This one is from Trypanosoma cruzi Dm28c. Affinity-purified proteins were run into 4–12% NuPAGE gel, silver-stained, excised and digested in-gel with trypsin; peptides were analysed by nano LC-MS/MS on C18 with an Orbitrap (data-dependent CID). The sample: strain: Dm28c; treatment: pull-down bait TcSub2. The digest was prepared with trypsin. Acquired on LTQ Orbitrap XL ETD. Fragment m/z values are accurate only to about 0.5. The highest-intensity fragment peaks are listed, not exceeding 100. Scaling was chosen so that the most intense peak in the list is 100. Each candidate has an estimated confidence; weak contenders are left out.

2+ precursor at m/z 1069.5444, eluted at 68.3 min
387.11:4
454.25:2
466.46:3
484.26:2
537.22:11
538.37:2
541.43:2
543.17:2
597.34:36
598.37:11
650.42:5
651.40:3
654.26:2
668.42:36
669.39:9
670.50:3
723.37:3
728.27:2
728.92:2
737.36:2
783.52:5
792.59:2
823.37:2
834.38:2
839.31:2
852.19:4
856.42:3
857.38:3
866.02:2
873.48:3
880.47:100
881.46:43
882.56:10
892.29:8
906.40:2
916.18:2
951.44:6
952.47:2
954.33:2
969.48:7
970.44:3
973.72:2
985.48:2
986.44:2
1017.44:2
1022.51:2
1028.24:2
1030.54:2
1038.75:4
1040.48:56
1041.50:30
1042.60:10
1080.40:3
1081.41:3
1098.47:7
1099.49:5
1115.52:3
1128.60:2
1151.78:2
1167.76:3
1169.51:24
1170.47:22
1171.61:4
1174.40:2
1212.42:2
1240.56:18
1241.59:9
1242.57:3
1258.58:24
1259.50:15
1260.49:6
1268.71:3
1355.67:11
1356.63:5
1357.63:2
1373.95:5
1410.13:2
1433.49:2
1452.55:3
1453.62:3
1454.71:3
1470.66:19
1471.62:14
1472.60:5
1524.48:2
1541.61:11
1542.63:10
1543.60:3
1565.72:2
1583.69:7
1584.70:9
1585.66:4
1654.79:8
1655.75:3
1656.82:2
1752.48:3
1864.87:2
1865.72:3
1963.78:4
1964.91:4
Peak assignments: y3 = 387.11 | y5 = 597.34 | y6 = 668.42 | y8 = 880.47 | y9 = 1040.48 | y10 = 1169.51 | y11 = 1240.56 | y12 = 1355.67 | y14 = 1583.69 | y15 = 1654.79 | b4 = 484.26 | b9 = 969.48 | b10 = 1098.47 | b11 = 1258.58 | b14 = 1541.61 | b17 = 1864.87 | y9-H2O = 1022.51 | y14-H2O = 1565.72 | b5-H2O = 537.22 | b9-H2O = 951.44 | b10-H2O = 1080.40 | b10-NH3 = 1081.41 | y13 or b13 = 1470.66 | y5 iso1 = 598.37 | y6 iso1 = 669.39 | y8 iso1 = 881.46 | b9 iso1 = 970.44 | y9 iso1 = 1041.50 | b10 iso1 = 1099.49 | y10 iso1 = 1170.47 | y11 iso1 = 1241.59 | b11 iso1 = 1259.50 | y12 iso1 = 1356.63 | b14 iso1 = 1542.63 | y14 iso1 = 1584.70 | y15 iso1 = 1655.75
Sequence: ELLQALS(fo)DAEC(cam)PDAPLLVR (0.80)